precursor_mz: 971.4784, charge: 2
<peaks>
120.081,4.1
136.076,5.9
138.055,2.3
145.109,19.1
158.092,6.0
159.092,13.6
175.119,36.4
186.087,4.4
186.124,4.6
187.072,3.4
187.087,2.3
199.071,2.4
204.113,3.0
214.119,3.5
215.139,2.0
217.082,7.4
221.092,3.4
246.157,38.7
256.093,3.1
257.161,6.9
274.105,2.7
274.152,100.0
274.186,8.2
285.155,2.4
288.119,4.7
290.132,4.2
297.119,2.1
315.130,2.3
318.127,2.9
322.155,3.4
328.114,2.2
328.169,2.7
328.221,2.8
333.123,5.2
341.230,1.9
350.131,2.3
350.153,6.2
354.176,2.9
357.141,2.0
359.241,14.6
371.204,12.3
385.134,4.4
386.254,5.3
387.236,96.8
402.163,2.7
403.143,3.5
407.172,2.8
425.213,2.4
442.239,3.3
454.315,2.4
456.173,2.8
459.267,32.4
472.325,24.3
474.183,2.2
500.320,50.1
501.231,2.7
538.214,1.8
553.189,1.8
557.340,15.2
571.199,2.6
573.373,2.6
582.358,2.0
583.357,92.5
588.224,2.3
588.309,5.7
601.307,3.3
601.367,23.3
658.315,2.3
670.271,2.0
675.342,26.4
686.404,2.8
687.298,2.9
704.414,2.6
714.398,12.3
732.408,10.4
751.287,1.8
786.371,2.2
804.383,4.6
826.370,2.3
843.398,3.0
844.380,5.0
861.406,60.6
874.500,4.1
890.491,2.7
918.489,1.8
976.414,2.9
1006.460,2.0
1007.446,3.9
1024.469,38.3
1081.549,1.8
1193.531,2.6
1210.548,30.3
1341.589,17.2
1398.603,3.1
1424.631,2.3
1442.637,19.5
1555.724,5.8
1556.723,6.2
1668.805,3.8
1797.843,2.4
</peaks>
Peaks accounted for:
- 175.12: y1+
- 274.19: y2+
- 459.27: y4+
- 588.31: y5+
- 675.34: y6+
- 804.38: y7+
- 861.41: y8+
- 1210.55: y10+
- 1341.59: y11+
- 1442.64: y12+
- 1555.72: y13+
- 1668.81: y14+
- 274.15: b1+
- 387.24: b2+
- 500.32: b3+
- 601.37: b4+
- 732.41: b5+
- 1081.55: b7+
- 158.09: y1-NH3+
- 257.16: y2-NH3+
- 371.20: y3-NH3+
- 442.24: y4-NH3+
- 658.32: y6-NH3+
- 786.37: y7-H2O+
- 843.40: y8-H2O+
- 844.38: y8-NH3+
- 1193.53: y10-NH3+
- 1424.63: y12-H2O+
- 583.36: b4-H2O+
- 714.40: b5-H2O+
- 246.16: a1+
- 359.24: a2+
- 472.33: a3+
- 573.37: a4+
- 704.41: a5+
- 186.09: internal-AN
- 186.12: internal-NV-CO
- 187.07: internal-GE
- 199.07: internal-ES-H2O
- 214.12: internal-NV
- 215.14: internal-LT
- 217.08: internal-ES
- 256.09: internal-GES-H2O
- 274.11: internal-GES
- 285.16: internal-ANV
- 288.12: internal-SEA
- 297.12: internal-EAN-H2O
- 315.13: internal-EAN
- 328.22: internal-LLT
- 402.16: internal-SEAN
- 403.14: internal-GESE
- 407.17: internal-W[+15.9949]FG
- 538.21: internal-MW[+15.9949]FG
- 120.08: F immonium
- 159.09: W immonium
- 145.11: intact tag
- 1556.72: y13+ M+1
Ranked matches:
#1 [+144.1021]-ELLTMW[+15.9949]FGESEANVR, probability 99%
Calculated monoisotopic mass: 1940.9424 Da
Precursor mass error: -0.1 ppm
Share of listed intensity explained: 83%
Cleavages seen: 12 of 14
Observed mass: 1940.942 Da
Specificity: one end was not made by the enzyme

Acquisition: The sample under study is from Mus musculus. The sample: material: sperm; itraq mix: Cmtm4 knockout and wild type. For digestion, trypsin was used. Instrument of acquisition: Q Exactive.